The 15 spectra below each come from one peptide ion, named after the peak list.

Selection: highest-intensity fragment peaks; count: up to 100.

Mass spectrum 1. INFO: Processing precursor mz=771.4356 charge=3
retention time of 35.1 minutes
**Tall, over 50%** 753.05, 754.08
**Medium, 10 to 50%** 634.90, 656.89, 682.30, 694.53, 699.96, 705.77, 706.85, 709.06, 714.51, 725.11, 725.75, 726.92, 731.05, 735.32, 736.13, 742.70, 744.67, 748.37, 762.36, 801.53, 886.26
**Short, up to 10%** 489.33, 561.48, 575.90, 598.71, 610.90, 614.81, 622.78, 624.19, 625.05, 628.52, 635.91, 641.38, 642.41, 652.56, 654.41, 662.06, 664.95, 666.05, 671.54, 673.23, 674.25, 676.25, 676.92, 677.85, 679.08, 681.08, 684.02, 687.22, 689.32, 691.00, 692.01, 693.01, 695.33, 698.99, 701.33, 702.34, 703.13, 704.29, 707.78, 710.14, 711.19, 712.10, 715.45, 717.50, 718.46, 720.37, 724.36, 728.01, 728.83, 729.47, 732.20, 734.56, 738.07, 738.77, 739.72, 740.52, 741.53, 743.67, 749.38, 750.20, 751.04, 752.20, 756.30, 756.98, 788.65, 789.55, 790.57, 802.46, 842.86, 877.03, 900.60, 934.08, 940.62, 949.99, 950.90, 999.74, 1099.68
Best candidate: NTVVKVEGISKEQVGALASNIR
Assignment confidence: confident
Ion assignments: 801.53 = y8 | 699.96 = y20^3+ | 744.67 = y7 | 886.26 = y17^2+ | 940.62 = b9 | 802.46 = y8 isotope | 900.60 = y9 | 641.38 = b6 | 489.33 = y4

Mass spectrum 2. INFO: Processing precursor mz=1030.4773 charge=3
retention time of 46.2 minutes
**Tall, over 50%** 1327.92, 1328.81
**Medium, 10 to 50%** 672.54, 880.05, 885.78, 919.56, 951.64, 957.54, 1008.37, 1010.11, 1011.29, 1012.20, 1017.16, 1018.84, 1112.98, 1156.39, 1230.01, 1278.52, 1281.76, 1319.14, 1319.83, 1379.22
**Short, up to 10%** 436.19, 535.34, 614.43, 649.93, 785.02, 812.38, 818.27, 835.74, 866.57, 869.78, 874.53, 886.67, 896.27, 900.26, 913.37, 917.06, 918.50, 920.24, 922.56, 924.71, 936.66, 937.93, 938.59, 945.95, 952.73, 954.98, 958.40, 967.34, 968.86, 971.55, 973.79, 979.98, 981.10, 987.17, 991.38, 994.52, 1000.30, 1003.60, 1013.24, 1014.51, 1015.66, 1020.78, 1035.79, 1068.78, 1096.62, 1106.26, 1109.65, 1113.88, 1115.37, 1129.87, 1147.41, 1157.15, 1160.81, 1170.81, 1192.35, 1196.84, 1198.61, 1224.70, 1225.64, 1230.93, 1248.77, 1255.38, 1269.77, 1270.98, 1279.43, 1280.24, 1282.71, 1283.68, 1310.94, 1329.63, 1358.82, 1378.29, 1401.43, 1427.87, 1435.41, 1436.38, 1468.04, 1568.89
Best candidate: GYNTPVFSHQNLYTWGQC[Carbamidomethyl]TYHVFNR
Assignment confidence: confident
Ion assignments: 1327.92 = y21^2+ or b22^2+ | 885.78 = y21^3+ or b22^3+ | 1112.98 = y17^2+ | 1230.01 = y19^2+ | 957.54 = y23^3+ | 1281.76 = y10 | 1156.39 = y18^2+ | 919.56 = y7-NH3 or y22^3+ | 672.54 = y5 | 1278.52 = b21^2+ | 1096.62 = y8 | 436.19 = b4 or y3 | 535.34 = y4 | 1378.29 = y22^2+ | 936.66 = y7 | 1282.71 = y10 isotope | 785.02 = y12^2+ | 1568.89 = y12 | 1003.60 = b9 | 1224.70 = y9 | 1401.43 = b23^2+ | 1358.82 = b12 | 1435.41 = y23^2+ | 1225.64 = y9 isotope

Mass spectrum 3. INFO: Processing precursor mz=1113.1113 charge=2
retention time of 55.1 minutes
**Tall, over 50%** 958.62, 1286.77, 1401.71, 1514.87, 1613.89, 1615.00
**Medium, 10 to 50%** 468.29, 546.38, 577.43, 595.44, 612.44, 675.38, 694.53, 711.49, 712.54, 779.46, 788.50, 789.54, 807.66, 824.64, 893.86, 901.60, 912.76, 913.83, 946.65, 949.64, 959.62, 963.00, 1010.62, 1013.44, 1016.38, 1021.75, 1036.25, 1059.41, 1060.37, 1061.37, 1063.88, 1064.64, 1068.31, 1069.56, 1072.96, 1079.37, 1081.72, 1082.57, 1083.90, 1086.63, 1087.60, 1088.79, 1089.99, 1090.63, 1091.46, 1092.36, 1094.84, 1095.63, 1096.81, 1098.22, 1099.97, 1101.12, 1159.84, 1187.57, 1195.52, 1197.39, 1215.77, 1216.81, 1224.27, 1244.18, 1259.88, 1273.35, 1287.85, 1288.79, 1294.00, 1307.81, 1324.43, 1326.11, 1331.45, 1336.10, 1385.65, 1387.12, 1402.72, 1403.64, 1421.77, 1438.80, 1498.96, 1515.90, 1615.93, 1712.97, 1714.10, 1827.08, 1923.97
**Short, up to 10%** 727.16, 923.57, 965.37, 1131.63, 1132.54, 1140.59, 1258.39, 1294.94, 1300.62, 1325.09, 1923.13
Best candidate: SNVVLVVIDAEQGIIEQDKR
Assignment confidence: confident
Ion assignments: 1286.77 = y11 | 1401.71 = y12 | 958.62 = y8 | 1514.87 = y13 | 1613.89 = y14 | 1615.00 = y14 isotope | 1402.72 = y12 isotope | 1515.90 = y13 isotope | 1287.85 = y11 isotope | 788.50 = y6 | 1069.56 = y9-NH3 or y19^2+ | 1086.63 = y9 | 595.44 = b6-NH3 | 675.38 = y5 | 711.49 = b7 | 1712.97 = y15 | 1215.77 = y10 | 1010.62 = b10 | 824.64 = b8 | 807.66 = y14^2+ or b8-NH3 | 612.44 = b6 | 959.62 = y8 isotope | 1216.81 = y10 isotope | 546.38 = y4 | 694.53 = b7-NH3 | 901.60 = y7 | 1307.81 = b13-NH3 | 789.54 = y6 isotope | 712.54 = b7 isotope | 1923.13 = b18

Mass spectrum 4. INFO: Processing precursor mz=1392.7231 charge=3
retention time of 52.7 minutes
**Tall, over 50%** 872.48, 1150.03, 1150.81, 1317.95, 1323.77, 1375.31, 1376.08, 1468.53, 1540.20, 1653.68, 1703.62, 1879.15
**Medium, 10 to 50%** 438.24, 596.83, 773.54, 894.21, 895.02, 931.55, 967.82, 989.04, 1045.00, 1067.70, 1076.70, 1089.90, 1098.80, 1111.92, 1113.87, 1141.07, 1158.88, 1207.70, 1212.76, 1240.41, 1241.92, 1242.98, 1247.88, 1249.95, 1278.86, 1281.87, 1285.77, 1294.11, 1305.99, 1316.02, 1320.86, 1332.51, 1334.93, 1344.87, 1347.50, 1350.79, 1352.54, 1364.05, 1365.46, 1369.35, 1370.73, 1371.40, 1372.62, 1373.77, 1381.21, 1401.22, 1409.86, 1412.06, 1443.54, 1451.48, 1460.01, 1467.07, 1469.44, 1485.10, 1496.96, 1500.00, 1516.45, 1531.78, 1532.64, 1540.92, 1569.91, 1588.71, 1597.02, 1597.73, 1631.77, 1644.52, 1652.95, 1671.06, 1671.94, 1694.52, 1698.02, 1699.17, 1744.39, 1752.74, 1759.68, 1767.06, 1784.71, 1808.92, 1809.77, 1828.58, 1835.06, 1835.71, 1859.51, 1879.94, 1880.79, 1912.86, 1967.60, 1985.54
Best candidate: AHGNETYVLLNNTSHNIPLGWFNVKDLNVQNLGKEVK
Assignment confidence: fairly confident
Ion assignments: 1150.03 = y20^2+ | 1468.53 = b26^2+ | 1375.31 = y24^2+ | 1540.20 = y27^2+ | 1879.15 = b17 | 1323.77 = y35^3+ | 872.48 = b8 | 1241.92 = y11 | 1485.10 = y13 | 1652.95 = y29^2+ | 1699.17 = y15 isotope | 1808.92 = b32^2+ | 1045.00 = y18^2+ or b19^2+ | 1698.02 = y15 | 1828.58 = b33-H2O^2+ | 1409.86 = b13-H2O | 1752.74 = b31^2+ | 1467.07 = y13-H2O | 1098.80 = b10 | 1212.76 = b11 | 1631.77 = b29^2+ | 773.54 = b7 | 1369.35 = y36^3+ | 1240.41 = b22^2+

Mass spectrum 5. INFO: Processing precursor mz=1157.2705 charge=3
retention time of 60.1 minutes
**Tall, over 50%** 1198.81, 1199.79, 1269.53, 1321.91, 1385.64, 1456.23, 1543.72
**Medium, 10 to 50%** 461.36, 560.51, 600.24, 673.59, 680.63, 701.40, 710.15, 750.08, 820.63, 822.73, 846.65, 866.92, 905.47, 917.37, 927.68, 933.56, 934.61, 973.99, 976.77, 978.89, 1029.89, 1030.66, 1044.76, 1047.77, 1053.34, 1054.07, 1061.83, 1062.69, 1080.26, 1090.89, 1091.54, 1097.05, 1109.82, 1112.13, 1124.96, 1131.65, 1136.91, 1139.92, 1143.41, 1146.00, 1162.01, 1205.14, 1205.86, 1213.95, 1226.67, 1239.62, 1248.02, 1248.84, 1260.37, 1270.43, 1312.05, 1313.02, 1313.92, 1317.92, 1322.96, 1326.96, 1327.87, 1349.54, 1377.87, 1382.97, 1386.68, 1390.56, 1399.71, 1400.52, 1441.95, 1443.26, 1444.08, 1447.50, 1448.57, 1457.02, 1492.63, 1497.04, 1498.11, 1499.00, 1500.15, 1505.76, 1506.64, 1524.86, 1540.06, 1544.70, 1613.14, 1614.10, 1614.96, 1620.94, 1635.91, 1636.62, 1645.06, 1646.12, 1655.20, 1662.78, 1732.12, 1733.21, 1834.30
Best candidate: VTIASNDKFNASEFLTSFDALHQLFIVSQVK
Assignment confidence: confident
Ion assignments: 1198.81 = y10 | 1269.53 = b23^2+ | 1385.64 = y24^2+ | 1543.72 = y27^2+ | 1456.23 = b26^2+ | 1199.79 = y10 isotope | 1061.83 = y9 | 1090.89 = y29^3+ or b10 | 1053.34 = y28^3+ | 461.36 = y4 | 933.56 = y8 | 1505.76 = b27^2+ | 1136.91 = b21^2+ | 1248.02 = y22^2+ | 820.63 = y7 | 1062.69 = y9 isotope | 934.61 = y8 isotope | 1613.14 = b29^2+ | 1377.87 = b13 | 560.51 = y5 | 1312.05 = y11 | 1498.11 = y13 | 973.99 = y17^2+ | 1382.97 = y12 | 976.77 = b9 | 1205.14 = b22^2+ | 917.37 = y16^2+ | 1646.12 = y14 isotope | 1260.37 = b23-H2O^2+ | 1733.21 = y15 isotope | 1540.06 = b28-H2O^2+ | 1080.26 = b20^2+ | 600.24 = y10^2+ | 1662.78 = b30^2+ | 1044.76 = b19^2+ or y9-NH3 | 1645.06 = y14 | 1732.12 = y15 | 673.59 = y6 | 701.40 = b7 | 866.92 = y15^2+ | 1524.86 = b14

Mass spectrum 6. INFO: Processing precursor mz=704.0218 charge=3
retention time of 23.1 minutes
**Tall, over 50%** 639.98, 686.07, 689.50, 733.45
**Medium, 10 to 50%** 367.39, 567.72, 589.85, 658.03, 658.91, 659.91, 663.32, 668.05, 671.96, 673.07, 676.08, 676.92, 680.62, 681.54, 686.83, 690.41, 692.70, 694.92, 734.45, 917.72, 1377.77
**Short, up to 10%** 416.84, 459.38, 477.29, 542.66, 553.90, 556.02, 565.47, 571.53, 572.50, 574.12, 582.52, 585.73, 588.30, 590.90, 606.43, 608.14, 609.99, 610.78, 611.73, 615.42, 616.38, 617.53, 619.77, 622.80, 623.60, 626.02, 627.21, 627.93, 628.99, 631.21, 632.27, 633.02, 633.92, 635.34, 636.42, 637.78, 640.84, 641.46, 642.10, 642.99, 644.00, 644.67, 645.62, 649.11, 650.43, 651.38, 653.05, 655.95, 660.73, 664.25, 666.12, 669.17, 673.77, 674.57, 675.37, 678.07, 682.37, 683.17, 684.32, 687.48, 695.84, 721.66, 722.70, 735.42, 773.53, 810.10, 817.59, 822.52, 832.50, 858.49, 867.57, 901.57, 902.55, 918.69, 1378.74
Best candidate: YLTVQDSKNNDVPAGIM[Oxidation]TK
Assignment confidence: confident
Ion assignments: 689.50 = b12^2+ | 733.45 = y7 | 639.98 = b11^2+ | 680.62 = b12-H2O^2+ | 734.45 = y7 isotope | 367.39 = y7^2+ | 917.72 = y17^2+ | 1377.77 = b12 | 832.50 = y8 | 1378.74 = b12 isotope | 636.42 = y6 | 477.29 = b4

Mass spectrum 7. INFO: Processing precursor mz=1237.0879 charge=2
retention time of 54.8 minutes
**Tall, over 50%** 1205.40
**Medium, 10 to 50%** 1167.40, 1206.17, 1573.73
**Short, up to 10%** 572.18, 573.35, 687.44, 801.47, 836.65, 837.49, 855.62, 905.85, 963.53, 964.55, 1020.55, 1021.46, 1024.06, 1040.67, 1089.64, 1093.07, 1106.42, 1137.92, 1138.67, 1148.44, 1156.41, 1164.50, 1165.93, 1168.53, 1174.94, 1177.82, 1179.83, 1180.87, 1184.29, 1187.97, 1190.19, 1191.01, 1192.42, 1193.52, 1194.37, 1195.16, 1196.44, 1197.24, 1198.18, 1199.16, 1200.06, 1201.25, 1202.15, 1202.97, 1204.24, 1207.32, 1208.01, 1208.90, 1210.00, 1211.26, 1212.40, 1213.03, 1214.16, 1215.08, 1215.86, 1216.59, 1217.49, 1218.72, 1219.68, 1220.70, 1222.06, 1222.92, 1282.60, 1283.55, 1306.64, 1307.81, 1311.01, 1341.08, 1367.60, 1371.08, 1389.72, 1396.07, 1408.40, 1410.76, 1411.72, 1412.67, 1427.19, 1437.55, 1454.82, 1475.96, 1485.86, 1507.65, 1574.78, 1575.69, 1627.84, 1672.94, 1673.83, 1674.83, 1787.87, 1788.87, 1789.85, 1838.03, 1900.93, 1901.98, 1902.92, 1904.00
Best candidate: VVNM[Oxidation]IIDVYKDFGFEDYSFR
Assignment confidence: confident
Ion assignments: 1573.73 = y12 | 1167.40 = y9 | 1672.94 = y13 | 1168.53 = y9 isotope | 1020.55 = y8 | 1282.60 = y10 | 1574.78 = y12 isotope | 1787.87 = y14 | 1283.55 = y10 isotope | 1902.92 = b16 isotope | 1901.98 = b16 | 1411.72 = y11 isotope | 1410.76 = y11 | 1788.87 = y14 isotope | 1900.93 = y15 | 1673.83 = y13 isotope | 1306.64 = b11 | 687.44 = y5 | 573.35 = b5 | 1021.46 = y8 isotope | 963.53 = y7

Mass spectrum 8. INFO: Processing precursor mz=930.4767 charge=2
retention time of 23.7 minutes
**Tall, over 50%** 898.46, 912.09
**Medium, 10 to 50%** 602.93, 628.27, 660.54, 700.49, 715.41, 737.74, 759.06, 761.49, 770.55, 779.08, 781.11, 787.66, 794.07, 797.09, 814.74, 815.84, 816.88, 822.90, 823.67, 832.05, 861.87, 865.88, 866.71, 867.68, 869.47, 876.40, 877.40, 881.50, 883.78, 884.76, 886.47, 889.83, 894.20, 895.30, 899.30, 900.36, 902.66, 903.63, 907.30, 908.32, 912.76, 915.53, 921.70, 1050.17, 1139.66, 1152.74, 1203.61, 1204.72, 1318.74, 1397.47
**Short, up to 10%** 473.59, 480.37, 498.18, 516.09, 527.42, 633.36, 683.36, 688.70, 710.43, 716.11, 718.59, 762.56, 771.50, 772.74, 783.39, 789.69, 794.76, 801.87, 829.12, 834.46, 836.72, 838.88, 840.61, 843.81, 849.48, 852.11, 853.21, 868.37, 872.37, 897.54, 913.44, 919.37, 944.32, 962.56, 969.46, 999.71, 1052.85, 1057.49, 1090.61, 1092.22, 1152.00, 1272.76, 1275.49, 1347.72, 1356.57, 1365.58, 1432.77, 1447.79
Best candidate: GIELEDGM[Oxidation]TQPAEVKVK
Assignment confidence: confident
Ion assignments: 898.46 = y8 | 899.30 = y8 isotope | 921.70 = p-H2O^2+ | 770.55 = y7 | 781.11 = y14^2+ | 1318.74 = y12 | 1203.61 = y11 | 1204.72 = y11 isotope | 1090.61 = b10 | 962.56 = b9 | 473.59 = y4 | 944.32 = b9-H2O | 771.50 = y7 isotope | 1447.79 = y13 | 999.71 = y9

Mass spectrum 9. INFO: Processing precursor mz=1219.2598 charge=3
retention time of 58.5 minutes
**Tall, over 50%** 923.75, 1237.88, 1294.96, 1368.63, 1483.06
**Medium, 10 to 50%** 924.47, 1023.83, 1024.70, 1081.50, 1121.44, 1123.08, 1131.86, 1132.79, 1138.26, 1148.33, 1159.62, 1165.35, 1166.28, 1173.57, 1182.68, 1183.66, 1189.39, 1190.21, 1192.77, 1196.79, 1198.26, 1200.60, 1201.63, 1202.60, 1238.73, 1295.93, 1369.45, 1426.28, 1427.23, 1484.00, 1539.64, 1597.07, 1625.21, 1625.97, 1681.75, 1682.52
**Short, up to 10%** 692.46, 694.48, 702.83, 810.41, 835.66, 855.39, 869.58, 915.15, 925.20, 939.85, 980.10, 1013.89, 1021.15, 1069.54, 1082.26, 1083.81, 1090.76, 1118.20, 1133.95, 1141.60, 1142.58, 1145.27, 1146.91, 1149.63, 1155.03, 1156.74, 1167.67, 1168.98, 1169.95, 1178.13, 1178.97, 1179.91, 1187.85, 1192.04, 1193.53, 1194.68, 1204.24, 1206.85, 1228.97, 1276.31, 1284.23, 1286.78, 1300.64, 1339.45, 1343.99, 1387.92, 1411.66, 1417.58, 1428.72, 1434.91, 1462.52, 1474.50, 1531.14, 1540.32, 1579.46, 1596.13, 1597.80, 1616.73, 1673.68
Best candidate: FM[Oxidation]LGNINDFNPDTDSIPESELLEVDRYLLNR
Assignment confidence: confident
Ion assignments: 1483.06 = y25^2+ | 923.75 = y15^2+ | 1237.88 = y21^2+ | 1294.96 = y22^2+ | 1368.63 = y23^2+ | 1023.83 = y17^2+ | 1131.86 = y19^2+ | 1681.75 = y29^2+ | 1539.64 = y26^2+ | 1182.68 = b10 | 1625.21 = y28^2+ | 1081.50 = y18^2+ | 1189.39 = y20^2+ | 1121.44 = y29^3+ | 1159.62 = y9-H2O | 810.41 = y13^2+ | 980.10 = y16^2+ | 692.46 = b6 | 1411.66 = b25^2+

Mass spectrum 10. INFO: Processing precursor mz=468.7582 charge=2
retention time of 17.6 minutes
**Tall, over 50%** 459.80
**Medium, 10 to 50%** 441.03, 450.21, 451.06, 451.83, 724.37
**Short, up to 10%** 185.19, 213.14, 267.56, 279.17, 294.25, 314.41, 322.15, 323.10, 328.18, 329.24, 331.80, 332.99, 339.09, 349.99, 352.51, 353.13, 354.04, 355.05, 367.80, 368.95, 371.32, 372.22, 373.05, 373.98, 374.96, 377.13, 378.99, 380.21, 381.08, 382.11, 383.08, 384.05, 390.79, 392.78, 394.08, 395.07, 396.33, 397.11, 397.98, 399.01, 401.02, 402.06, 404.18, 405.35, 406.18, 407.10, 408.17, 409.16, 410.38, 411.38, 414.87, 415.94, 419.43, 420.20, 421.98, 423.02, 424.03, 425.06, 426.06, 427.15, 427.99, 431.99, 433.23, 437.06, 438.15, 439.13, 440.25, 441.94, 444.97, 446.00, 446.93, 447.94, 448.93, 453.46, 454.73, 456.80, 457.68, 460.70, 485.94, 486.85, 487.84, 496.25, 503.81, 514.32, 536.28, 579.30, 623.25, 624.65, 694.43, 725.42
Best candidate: VLTSIEM[Oxidation]K
Assignment confidence: confident
Ion assignments: 459.80 = p-H2O^2+ | 724.37 = y6 | 423.02 = y3 | 725.42 = y6 isotope | 213.14 = b2 | 406.18 = y3-NH3 | 185.19 = a2 | 623.25 = y5

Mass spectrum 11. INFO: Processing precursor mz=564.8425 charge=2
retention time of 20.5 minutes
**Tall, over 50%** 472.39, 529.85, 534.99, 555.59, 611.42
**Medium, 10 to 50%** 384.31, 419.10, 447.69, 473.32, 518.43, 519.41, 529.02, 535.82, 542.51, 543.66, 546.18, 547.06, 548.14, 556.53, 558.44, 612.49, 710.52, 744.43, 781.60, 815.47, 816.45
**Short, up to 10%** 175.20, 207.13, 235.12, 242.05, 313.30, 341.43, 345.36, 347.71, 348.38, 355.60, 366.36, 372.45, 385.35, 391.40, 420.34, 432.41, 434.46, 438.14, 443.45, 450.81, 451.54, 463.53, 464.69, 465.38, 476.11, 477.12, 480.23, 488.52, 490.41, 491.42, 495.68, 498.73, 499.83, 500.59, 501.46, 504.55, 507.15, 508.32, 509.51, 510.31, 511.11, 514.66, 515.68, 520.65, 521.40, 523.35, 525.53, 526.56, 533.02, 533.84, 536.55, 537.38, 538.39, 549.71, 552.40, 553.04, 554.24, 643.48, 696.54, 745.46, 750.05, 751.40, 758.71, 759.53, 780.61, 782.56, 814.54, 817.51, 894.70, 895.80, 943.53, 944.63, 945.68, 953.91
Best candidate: AYLAVPAAPKK
Assignment confidence: confident
Ion assignments: 611.42 = y6 | 555.59 = p-H2O^2+ | 518.43 = b5 | 781.60 = y8 | 419.10 = b4 | 612.49 = y6 isotope | 710.52 = y7 | 519.41 = b5 isotope | 348.38 = b3 | 894.70 = y9 | 235.12 = b2 | 443.45 = y4 | 207.13 = a2 | 782.56 = y8 isotope | 372.45 = y3

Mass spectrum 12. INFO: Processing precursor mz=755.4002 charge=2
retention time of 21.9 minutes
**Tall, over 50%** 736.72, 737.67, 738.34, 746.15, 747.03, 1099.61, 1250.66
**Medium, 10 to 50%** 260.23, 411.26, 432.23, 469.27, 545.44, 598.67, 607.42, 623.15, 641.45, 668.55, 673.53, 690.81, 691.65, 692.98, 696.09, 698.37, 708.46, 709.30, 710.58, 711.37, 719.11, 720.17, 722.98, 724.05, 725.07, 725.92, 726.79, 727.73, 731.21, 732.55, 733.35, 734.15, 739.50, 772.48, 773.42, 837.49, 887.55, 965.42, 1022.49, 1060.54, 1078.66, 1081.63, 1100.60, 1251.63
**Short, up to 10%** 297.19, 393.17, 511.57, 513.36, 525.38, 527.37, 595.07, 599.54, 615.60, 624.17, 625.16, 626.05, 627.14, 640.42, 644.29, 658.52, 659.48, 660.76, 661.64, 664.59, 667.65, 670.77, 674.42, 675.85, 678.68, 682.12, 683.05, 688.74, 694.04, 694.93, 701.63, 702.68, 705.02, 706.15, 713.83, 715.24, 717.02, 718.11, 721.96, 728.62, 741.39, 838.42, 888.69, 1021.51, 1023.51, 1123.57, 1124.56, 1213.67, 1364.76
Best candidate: [Gln->pyro-Glu]-QGKNPDDVKIGDLK
Assignment confidence: confident
Ion assignments: 746.15 = p-H2O^2+ | 738.34 = b7 | 1250.66 = b12 | 1099.61 = y10 | 772.48 = y7 | 1100.60 = y10 isotope | 1251.63 = b12 isotope | 739.50 = b7 isotope | 607.42 = y11^2+ | 887.55 = y8 | 673.53 = y6 | 260.23 = y2 | 773.42 = y7 isotope | 411.26 = b4 | 432.23 = y4 | 837.49 = b8 | 965.42 = b9 | 545.44 = y5 | 1060.54 = b10-H2O | 1081.63 = y10-H2O | 1078.66 = b10 | 297.19 = b3 | 393.17 = b4-H2O | 527.37 = y5-H2O | 1213.67 = y11 | 838.42 = b8 isotope | 888.69 = y8 isotope | 674.42 = y6 isotope

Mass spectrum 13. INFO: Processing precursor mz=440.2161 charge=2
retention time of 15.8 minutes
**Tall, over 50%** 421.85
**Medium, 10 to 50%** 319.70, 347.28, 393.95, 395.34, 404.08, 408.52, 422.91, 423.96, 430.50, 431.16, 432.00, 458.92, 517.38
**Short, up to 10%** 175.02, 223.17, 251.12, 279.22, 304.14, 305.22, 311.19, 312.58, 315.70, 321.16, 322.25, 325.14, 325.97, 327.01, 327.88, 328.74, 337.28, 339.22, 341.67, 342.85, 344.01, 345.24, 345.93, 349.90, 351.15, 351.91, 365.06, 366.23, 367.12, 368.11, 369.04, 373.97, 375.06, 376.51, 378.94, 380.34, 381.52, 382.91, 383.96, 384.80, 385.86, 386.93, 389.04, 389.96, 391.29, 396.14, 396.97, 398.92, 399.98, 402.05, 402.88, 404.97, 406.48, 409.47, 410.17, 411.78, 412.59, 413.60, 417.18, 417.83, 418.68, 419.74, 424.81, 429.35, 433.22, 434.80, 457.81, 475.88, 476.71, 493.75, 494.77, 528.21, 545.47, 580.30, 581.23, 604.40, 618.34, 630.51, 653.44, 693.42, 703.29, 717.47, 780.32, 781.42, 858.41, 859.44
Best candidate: VSLM[Oxidation]EER
Assignment confidence: fairly confident
Ion assignments: 431.16 = p-H2O^2+ | 347.28 = y5^2+ | 780.32 = y6 | 580.30 = y4 | 693.42 = y5 | 304.14 = y2 | 175.02 = y1 | 581.23 = y4 isotope | 781.42 = y6 isotope

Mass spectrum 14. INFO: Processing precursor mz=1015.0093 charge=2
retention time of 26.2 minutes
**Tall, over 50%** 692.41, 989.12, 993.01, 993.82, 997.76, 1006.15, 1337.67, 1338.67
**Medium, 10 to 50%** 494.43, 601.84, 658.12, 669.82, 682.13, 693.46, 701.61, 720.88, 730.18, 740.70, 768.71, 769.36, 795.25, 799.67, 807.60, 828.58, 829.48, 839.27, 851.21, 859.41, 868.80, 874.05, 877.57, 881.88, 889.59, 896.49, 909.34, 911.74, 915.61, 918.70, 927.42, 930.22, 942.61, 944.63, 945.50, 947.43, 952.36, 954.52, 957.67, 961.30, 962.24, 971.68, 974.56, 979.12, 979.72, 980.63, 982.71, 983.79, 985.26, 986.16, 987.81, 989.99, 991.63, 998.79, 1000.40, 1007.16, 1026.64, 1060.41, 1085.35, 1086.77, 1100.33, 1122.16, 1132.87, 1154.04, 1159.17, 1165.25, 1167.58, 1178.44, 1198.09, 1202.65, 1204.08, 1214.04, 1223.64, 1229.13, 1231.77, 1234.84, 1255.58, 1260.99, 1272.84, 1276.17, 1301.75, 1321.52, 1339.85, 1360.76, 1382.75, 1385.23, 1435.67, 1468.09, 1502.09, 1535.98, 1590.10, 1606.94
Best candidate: AQEIEQETRHDVVAFTR
Assignment confidence: confident
Ion assignments: 1337.67 = b11 | 692.41 = y6 | 1006.15 = p-H2O^2+ | 1338.67 = b11 isotope | 851.21 = y14^2+ | 693.46 = y6 isotope | 979.72 = y16^2+ | 494.43 = y4 | 807.60 = y7 | 915.61 = y15^2+ | 944.63 = y8 | 1606.94 = b14

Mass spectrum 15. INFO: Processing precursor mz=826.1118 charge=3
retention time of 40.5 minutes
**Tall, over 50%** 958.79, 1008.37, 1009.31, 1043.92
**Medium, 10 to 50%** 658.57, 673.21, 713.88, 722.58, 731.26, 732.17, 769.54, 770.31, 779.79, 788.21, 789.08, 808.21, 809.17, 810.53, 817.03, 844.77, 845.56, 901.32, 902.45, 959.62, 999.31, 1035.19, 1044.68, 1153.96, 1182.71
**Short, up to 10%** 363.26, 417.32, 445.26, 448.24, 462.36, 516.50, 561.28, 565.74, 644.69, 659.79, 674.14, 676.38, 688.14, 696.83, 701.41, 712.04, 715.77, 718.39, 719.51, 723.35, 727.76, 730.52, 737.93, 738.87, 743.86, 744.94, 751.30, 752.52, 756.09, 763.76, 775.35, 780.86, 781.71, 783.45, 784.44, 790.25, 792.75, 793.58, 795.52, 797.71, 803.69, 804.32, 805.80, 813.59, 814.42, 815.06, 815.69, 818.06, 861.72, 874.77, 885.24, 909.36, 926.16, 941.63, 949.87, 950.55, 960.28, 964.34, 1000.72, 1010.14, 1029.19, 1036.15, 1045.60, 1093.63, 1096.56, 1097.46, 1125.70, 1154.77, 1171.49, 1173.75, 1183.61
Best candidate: LGGYAVDLLMQGETAKGVGIKNNK
Assignment confidence: fairly confident
Ion assignments: 958.79 = y18^2+ | 1043.92 = y20^2+ | 1008.37 = y19^2+ | 788.21 = y15^2+ | 901.32 = y17^2+ | 769.54 = y22^3+ | 844.77 = y16^2+ | 658.57 = y13^2+ | 722.58 = y14^2+ | 1153.96 = y22^2+ | 673.21 = y6 | 561.28 = b6 | 462.36 = b5 | 674.14 = y6 isotope | 676.38 = b7

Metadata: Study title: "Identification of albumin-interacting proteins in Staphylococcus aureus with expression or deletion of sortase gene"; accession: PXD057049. The origin of the sample is Staphylococcus aureus. Sample conditions: genotype: wild type; treatment: albumin bait; extract: albumin pull-down. Protease: trypsin. Acquisition details: instrument LTQ Orbitrap Elite, fragmentation CID. Fragment tolerance: 0.5 m/z.